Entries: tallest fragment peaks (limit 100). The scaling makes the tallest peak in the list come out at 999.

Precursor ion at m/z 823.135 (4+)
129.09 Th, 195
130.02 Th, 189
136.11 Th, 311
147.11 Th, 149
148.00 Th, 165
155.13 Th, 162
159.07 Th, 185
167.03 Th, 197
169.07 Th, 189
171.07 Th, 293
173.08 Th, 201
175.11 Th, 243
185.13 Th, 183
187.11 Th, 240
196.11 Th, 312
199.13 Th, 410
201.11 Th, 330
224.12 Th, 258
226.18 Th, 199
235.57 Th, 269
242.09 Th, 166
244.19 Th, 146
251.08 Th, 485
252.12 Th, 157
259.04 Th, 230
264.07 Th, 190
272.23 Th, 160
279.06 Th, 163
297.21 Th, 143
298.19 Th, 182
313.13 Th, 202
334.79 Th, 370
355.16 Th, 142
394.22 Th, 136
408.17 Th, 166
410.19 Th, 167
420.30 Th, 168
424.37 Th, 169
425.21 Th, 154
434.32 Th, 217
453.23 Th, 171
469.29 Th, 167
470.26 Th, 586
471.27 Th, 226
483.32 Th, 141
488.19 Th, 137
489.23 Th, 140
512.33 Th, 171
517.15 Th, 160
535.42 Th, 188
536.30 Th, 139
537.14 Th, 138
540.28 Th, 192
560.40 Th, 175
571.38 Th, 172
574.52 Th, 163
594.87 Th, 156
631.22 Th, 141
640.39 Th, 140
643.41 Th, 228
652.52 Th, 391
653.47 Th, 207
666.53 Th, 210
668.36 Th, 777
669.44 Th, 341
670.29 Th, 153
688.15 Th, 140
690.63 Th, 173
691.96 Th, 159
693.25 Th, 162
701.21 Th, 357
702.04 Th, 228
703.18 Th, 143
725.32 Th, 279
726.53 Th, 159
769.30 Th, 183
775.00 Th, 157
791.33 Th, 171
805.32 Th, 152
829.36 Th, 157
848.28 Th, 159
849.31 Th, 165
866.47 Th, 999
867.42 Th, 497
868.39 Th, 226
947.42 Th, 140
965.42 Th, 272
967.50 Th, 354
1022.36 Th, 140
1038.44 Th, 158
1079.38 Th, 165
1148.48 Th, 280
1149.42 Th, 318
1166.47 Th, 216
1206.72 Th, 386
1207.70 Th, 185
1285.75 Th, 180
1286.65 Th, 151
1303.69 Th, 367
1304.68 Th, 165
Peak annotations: 175.11 y1 +R, 187.11 y3++ +PT, 470.26 y4 +P, 571.38 y5 +T, 668.36 y6 +P, 334.79 y6++, 769.30 y7 +T, 866.47 y8 +P, 967.50 y9 +T, 1038.44 y10 +A, 1206.72 y12 +PA, 1303.69 y13 +P, 652.52 y13++, 185.13 b2 +SP, 242.09 b3 +G, 313.13 b4 +A, 965.42 b10, 1022.36 b11 +G, 1079.38 b12 +G, 1166.47 b13 +S, 355.16 y3-H2O, 453.23 y4-NH3, 167.03 b2-H2O, 224.12 b3-H2O, 791.33 b8-H2O, 848.28 b9-H2O, 947.42 b10-H2O, 1148.48 b13-H2O, 471.27 y4 iso1, 669.44 y6 iso1, 867.42 y8 iso1, 1207.70 y12 iso1, 1304.68 y13 iso1
First choice: SPGAFDM[+15.9949]SGVGGSLAESVGS[+79.9663]PPPAATPTPTPPTR
Conf.: 60%
Lower-ranked matches: SPGAFDM[+15.9949]SGVGGSLAES[+79.9663]VGSPPPAATPTPTPPTR 35%
Protein's organism: Mus musculus
Measured neutral mass: 3288.511 Da

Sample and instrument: Taxon: Mus musculus. These spectra were measured on Orbitrap Fusion Lumos. Fragment tolerance: 0.5 m/z.